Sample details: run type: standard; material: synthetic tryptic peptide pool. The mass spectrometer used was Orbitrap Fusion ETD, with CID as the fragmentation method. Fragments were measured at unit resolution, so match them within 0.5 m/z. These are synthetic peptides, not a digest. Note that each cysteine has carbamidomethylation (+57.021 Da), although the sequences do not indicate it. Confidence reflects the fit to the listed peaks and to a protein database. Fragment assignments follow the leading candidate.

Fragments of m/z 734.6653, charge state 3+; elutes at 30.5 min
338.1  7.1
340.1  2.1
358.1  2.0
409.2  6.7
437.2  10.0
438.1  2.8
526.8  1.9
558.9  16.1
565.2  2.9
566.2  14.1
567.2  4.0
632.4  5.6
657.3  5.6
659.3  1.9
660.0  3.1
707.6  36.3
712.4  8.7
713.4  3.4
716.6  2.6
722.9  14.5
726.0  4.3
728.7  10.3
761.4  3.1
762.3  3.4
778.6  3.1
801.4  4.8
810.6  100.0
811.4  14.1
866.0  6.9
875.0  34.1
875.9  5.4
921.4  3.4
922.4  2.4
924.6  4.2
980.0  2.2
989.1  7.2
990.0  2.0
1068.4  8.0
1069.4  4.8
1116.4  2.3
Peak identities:
m/z 338.1: b3-NH3
m/z 437.2: b4-NH3
m/z 438.1: b4-NH3 iso1
m/z 558.9: y10++
m/z 565.2: b5-H2O
m/z 566.2: b5-NH3
m/z 567.2: b5-NH3 iso1
m/z 632.4: y11++
m/z 657.3: y5
m/z 712.4: y12++
m/z 728.7: p-H2O+++
m/z 761.4: b7-H2O
m/z 801.4: y7
m/z 810.6: y14++
m/z 866.0: y15-H2O++
m/z 875.0: y15++
m/z 921.4: b8-H2O
m/z 924.6: y16++
m/z 980.0: y17-H2O++
m/z 989.1: y17++
m/z 1068.4: b9-H2O
m/z 1069.4: b9-H2O iso1
m/z 1116.4: y10
Top hit: QPEVEPVCFPAM[Oxidation]GSPTM[Oxidation]HR
Chance of being right: 98%
Competing matches: nothing close
PTMs: oxidation on M12 and oxidation on M17
Matched intensity: 71%
Cleavages seen: 9 of 18
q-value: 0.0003